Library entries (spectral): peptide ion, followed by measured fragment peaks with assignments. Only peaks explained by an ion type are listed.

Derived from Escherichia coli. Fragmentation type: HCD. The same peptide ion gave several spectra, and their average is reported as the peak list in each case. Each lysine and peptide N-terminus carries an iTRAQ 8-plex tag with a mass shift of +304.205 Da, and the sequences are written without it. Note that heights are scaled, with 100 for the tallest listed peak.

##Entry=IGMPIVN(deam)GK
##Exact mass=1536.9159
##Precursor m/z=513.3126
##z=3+
"mz","height (%)","Annotation"
"606.359","100","b(3)"
"475.318","85","b(2)"
"451.317","76","y(1)"
"623.367","48","y(3)"
"183.150","44","PI-CO internal"
"104.054","43","Imm-M"
"508.340","37","y(2)"
"305.211","35","tag ion"
"418.296","32","b(1)"
"578.365","27","a(3)"
"722.435","20","y(4)"
"211.145","17","PI internal"
"816.499","15","b(5)"
"605.357","14","y(3)-H2O"
Estimated confidence: confident

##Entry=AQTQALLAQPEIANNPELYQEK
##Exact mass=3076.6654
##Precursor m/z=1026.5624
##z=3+
"mz","height (%)","Annotation"
"227.103","100","PE internal"
"804.451","80","b(5)"
"917.541","74","b(6)"
"1210.662","65","y(7)"
"451.316","61","y(1)"
"376.247","56","b(1)"
"1229.722","56","b(9)"
"340.188","47","PEI internal"
"199.108","39","PE-CO internal"
"733.413","36","b(4)"
"305.209","35","tag ion"
"1101.671","35","b(8)"
"871.479","29","y(4)"
"708.417","27","y(3)"
"504.307","24","b(2)"
"101.072","24","Imm-Q"
"605.354","23","b(3)"
"580.356","19","y(2)"
"984.566","18","y(5)"
"605.830","16","y(7)++"
Estimated confidence: confident

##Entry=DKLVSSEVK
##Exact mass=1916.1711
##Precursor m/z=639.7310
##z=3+
"mz","height (%)","Annotation"
"451.319","100","y(1)"
"420.240","81","b(1)"
"483.318","63","b(3)++"
"305.212","61","tag ion"
"426.774","46","b(2)++"
"853.502","33","y(5)"
"532.853","29","b(4)++"
"684.405","26","b(7)++"
"550.391","23","y(2)"
Estimated confidence: confident

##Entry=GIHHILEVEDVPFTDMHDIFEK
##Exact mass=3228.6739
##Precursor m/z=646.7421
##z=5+
"mz","height (%)","Annotation"
"110.072","100","Imm-H"
"451.317","80","y(1)"
"552.830","57","b(7)++"
"375.221","56","b(4)++"
"724.397","53","b(10)++"
"431.764","43","b(5)++"
"102.056","33","Imm-E"
"612.379","31","b(3)"
"488.306","29","b(6)++"
"305.211","27","tag ion"
"602.364","17","b(8)++"
"727.428","17","y(3)"
"842.923","16","y(11)++ isotope"
"229.118","16","EV internal"
"475.317","13","b(2)"
"955.540","13","y(5)"
"104.054","12","Imm-M"
"842.421","12","y(11)++"
Estimated confidence: confident